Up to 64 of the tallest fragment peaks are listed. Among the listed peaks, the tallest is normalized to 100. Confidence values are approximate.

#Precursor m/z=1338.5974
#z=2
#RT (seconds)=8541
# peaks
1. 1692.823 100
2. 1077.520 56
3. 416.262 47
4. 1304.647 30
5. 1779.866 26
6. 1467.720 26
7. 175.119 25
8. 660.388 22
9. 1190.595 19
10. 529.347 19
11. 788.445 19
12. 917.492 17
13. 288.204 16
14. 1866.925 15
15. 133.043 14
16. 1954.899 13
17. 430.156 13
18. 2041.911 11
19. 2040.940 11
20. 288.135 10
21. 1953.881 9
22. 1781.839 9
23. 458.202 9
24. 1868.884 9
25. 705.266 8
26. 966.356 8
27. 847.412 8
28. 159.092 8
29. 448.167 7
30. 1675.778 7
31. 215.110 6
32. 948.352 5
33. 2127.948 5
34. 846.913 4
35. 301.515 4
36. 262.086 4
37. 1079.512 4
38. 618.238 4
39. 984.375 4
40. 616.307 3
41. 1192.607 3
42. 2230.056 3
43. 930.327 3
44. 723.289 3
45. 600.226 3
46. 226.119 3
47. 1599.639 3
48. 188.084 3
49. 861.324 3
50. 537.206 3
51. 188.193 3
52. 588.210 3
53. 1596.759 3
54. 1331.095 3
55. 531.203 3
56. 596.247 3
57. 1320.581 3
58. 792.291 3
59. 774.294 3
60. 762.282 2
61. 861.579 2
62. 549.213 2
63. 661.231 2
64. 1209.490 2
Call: WTC[Carbamidomethyl]TSSSSSPQYNIC[Carbamidomethyl]EQMIQIR, probability 99%
Modifications: carbamidomethylation on C3 and carbamidomethylation on C15; Theoretical neutral mass: 2675.1778 Da; Error: +0.9 ppm; Cleavages seen: 17 of 21; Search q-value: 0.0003; Measured neutral mass: 2675.180 Da
Annotated peaks: 133.04 is imm(C(cam)); 159.09 is imm(W); 175.12 is y_1; 226.12 is PQ internal; 262.09 is TC[Carbamidomethyl] internal; 288.14 is b_2; 288.20 is y_2; 416.26 is y_3; 430.16 is b_3-H2O; 448.17 is b_3; 529.35 is y_4; 531.20 is b_4-H2O; 549.21 is b_4; 616.31 is PQYNI internal; 618.24 is b_5-H2O; 660.39 is y_5; 705.27 is b_6-H2O; 788.45 is y_6; 792.29 is b_7-H2O; 846.91 is y_13++; 847.41 is y_13++ M+1; 917.49 is y_7; 966.36 is b_9-H2O; 984.38 is b_9; 1077.52 is y_8; 1190.60 is y_9; 1209.49 is b_11; 1304.65 is y_10; 1467.72 is y_11; 1675.78 is y_13-NH3; 1692.82 is y_13; 1779.87 is y_14; 2040.94 is y_17

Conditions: The sample: organism: Gallus gallus; fraction: high-pH fraction 7. The peptides result from digestion with trypsin. Mass spectrometer: Q Exactive. Fragmentation method: HCD.